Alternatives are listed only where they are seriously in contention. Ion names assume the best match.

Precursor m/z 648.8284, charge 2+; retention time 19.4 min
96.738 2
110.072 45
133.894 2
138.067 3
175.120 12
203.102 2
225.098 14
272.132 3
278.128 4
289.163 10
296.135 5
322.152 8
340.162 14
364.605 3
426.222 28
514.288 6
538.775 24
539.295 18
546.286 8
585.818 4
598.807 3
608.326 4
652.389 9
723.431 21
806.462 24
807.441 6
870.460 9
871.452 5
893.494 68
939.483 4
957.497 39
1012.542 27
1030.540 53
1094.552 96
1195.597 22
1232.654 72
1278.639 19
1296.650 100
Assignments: Imm-H at 110.072; y1 at 175.120; b2 at 203.102; internal HS at 225.098; y2-NH3 at 272.132; y2 at 289.163; b3-H2O at 322.152; b3 at 340.162; y3 at 426.222; y9-H2O 2+ at 538.775; y5 at 652.389; y6 at 723.431; y7-CH4SO at 806.462; b8-CH4SO at 807.441; y7 at 870.460; y8-CH4SO at 893.494; y8-H2O at 939.483; y8 at 957.497; y9 at 1094.552; y10 at 1195.597; precursor at 1296.650
Best match: TTHSM[Oxidation]ALIHNR
Match confidence: almost certain
Modifications: oxidation on M5
Theoretical neutral mass: 1295.6405 Da
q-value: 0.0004
Taxon: Homo sapiens
Measured neutral mass: 1295.642 Da
Stretches of unproven order: none

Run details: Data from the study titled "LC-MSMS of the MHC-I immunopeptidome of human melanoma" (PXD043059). The sample was prepared from Homo sapiens. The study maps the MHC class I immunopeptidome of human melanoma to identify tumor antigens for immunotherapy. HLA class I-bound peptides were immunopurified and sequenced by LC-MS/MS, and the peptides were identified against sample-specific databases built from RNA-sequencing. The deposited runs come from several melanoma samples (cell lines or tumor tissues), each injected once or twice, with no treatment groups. The sample: extract: MHC class I immunoprecipitated peptides. The peptides went into the measurement without being digested by a protease. Instrument | orbitrap.